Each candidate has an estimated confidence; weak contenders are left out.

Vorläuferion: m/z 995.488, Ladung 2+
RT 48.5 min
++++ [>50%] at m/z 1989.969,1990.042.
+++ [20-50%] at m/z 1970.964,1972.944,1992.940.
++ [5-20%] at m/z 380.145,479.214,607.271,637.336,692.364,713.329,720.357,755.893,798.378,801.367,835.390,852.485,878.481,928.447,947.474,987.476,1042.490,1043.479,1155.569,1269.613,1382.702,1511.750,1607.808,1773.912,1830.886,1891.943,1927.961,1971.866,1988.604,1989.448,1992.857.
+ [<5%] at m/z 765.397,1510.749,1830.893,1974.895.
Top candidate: TDYVQLNLNYQQQFSK picked at isotope +1
Confidence in the match: 90%
Next best: n/a
Elemental formula: C89H133N23O29
Theoretical neutral mass: 1987.9640 Da
Share of listed intensity explained: 30%
Residues the ladder does not order: T1-Y3, Q12-K16
Fragment ions: {"380.145": "b(3)", "479.214": "b(4)", "607.271": "b(5)", "637.336": "y(5)", "692.364": "a(6)", "720.357": "b(6)", "755.893": "y(12)^2+", "765.397": "y(6)", "928.447": "y(7)", "947.474": "b(8)", "1042.490": "y(8)", "1155.569": "y(9)", "1269.613": "y(10)", "1382.702": "y(11)", "1510.749": "y(12)", "1511.750": "y(12) M+1"}

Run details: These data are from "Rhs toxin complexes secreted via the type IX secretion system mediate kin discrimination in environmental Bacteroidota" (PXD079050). The sample derives from Chryseobacterium nematophagum. Recorded for this sample: material: culture supernatant (secreted proteins); time: overnight culture; extract: TCA precipitation. Protein cleavage by trypsin. Data were collected on timsTOF HT.